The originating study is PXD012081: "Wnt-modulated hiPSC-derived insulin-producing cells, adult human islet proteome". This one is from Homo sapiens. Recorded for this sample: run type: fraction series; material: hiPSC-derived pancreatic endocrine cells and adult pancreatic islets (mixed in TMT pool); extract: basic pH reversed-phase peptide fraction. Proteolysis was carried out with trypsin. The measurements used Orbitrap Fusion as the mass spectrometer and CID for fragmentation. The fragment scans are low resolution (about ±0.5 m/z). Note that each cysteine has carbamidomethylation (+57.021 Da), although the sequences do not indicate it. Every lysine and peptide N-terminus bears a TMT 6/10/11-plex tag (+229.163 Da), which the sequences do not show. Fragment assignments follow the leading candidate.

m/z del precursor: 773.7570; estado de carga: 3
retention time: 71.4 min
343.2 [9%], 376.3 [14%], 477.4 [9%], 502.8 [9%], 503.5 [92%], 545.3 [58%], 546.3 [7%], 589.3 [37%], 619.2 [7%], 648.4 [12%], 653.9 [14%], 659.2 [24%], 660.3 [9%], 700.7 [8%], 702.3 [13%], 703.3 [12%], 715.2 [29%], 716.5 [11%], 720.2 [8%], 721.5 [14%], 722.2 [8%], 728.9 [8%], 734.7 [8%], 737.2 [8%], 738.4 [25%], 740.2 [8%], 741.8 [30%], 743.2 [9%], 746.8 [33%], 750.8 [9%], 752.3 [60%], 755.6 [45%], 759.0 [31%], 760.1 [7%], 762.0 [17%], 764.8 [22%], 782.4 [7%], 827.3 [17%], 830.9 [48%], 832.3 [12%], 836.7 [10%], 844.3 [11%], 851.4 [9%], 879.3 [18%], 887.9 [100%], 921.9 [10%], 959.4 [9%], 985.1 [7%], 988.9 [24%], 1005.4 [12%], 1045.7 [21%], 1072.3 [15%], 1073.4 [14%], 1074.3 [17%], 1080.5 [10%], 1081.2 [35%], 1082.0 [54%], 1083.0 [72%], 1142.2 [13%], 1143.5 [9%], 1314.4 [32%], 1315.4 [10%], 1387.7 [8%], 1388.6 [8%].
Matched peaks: y1 = 376.3; y2 = 477.4; y4 = 648.4; y5 = 1005.4; y5(2+) = 503.5; y7(2+) = 589.3; y8(2+) = 653.9; y9(2+) = 746.8; y10(2+) = 782.4; y11(2+) = 830.9; y12(2+) = 887.9; y14(2+) = 988.9; b1 = 343.2; b3 = 545.3; b4 = 659.2; b6 = 827.3; b10 = 1314.4; b11(2+) = 836.7; b13(2+) = 921.9; b3 iso1 = 546.3; b4 iso1 = 660.3; b10 iso1 = 1315.4
Putative IDs:
1. LSDNPAWEGDKGNTK - very strong, 99%
Error: +0.7 ppm
Matched intensity: 44%
Bonds covered: 11 of 14
From protein: Replication termination factor 2 (RTF2, Q9BY42)
Protein positions: 93-107
Taxon: Homo sapiens
Order not fixed by the main ion series: S2-D3, G9-D10, G12-N13